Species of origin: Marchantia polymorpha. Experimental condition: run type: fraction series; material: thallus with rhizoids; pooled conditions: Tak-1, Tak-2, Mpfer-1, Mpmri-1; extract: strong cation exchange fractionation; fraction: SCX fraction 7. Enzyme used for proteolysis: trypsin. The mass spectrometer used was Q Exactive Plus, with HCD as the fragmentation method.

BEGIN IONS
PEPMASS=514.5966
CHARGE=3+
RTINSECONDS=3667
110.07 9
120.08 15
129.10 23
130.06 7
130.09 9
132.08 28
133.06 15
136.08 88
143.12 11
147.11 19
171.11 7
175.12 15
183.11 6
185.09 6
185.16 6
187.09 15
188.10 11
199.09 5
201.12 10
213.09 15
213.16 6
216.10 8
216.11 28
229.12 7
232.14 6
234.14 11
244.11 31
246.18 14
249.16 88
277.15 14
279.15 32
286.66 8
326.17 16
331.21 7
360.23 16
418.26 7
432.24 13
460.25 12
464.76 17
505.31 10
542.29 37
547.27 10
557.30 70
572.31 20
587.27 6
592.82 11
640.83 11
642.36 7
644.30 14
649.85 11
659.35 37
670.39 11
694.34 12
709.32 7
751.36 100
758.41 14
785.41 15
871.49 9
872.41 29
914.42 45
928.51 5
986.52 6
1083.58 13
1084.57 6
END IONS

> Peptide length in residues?
Residues: 14.

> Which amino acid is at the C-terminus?
The residue is arginine (R).

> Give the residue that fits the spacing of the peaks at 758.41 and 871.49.
The interval measures 113.08 and matches leucine or isoleucine (L/I), residue mass 113.08.

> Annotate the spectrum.
mz,ion
175.12,y1 +R
360.23,y3 +GK
572.31,y5 +PD
286.66,y5^2
659.35,y6 +S
758.41,y7 +V
871.49,y8 +L
986.52,y9 +D
1083.58,y10 +P
542.29,y10^2
592.82,y11^2 +T
649.85,y12^2 +N
244.11,b2 +GW
640.83,y12-18^2
216.11,a2
326.17,internal PDL

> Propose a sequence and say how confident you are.
* GWNTPDLVSPDGKR, probability 99%

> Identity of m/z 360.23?
m/z 360.23 represents y3, namely the last 3 residues (GKR), charge 1+.

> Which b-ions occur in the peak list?
b2.

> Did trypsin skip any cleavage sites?
1 missed: after K13.